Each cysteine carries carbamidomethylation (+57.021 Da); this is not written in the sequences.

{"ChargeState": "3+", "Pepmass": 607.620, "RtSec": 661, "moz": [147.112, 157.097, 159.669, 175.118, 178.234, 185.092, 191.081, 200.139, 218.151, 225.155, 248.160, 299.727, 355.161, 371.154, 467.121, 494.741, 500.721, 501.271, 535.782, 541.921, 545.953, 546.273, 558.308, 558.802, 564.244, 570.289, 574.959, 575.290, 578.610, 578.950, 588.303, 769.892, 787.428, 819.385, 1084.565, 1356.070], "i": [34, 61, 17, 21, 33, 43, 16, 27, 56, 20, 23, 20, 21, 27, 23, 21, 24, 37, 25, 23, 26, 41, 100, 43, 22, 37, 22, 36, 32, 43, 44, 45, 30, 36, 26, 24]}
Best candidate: SPAEAKS[Phospho]PGEAKSPGEAK (65%); else SPGEAKS[Phospho]PAEAKSPGEAK (25%)
Different peptides fit this precursor.
Neutral mass: 1819.838 Da
Fragment ions for the leading candidate: y1 at 147.112, a2 at 157.097, b2 at 185.092, y2-H2O at 200.139, y2 at 218.151, int PGEA at 355.161, y5 at 501.271, y11²⁺ at 535.782, y6-H2O at 570.289, prec-H3PO4³⁺ at 574.959, prec-H3PO4³⁺ iso1 at 575.290, y17³⁺ at 578.610, y17³⁺ iso1 at 578.950, y6 at 588.303, y16-H3PO4²⁺ at 769.892, y8 at 787.428

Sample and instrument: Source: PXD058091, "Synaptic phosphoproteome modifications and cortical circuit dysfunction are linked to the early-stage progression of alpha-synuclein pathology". The sample was prepared from Mus musculus. Digested with trypsin. Data were collected with HCD fragmentation on Orbitrap Fusion Lumos.